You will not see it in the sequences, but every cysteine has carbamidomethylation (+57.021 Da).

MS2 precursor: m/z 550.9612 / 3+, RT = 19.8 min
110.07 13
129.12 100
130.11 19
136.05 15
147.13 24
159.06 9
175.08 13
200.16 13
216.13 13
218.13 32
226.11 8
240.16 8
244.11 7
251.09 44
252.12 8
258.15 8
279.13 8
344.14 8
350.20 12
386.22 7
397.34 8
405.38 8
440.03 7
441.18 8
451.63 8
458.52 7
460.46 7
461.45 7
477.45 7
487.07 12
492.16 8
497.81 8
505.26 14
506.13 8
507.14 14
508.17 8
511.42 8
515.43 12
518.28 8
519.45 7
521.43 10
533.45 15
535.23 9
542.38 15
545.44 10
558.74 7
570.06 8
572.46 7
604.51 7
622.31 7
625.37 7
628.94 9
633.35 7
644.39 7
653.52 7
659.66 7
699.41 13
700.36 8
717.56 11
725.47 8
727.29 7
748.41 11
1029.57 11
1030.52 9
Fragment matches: 147.13 is y1, 218.13 is y2, 505.26 is y5, 633.35 is y6, 748.41 is y7, 1029.57 is y10, 515.43 is y10^2+, 344.14 is y10^3+, 279.13 is b2, 622.31 is b5, 717.56 is b13^2+, 129.12 is y1-18, 200.16 is y2-18, 386.22 is y4-18, 251.09 is a2, 136.05 is Y immonium, 1030.52 is y10 M+1
Putative IDs:
* DYSKKPALDKTADAK [firm, 99%]
Monoisotopic mass: 1649.8625 Da; Cleavages seen: 7 of 14; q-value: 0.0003; Protein match: Pyridoxal phosphate homeostasis protein (Plpbp, Q9Z2Y8); Position in protein: 251-265; Order not shown by the fragments: D1-Y2, S3-K5, P6-L8, T11-D13

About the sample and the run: Material from Mus musculus was analysed. The digesting enzyme was trypsin. MS2 resolution: low (0.5 m/z tolerance).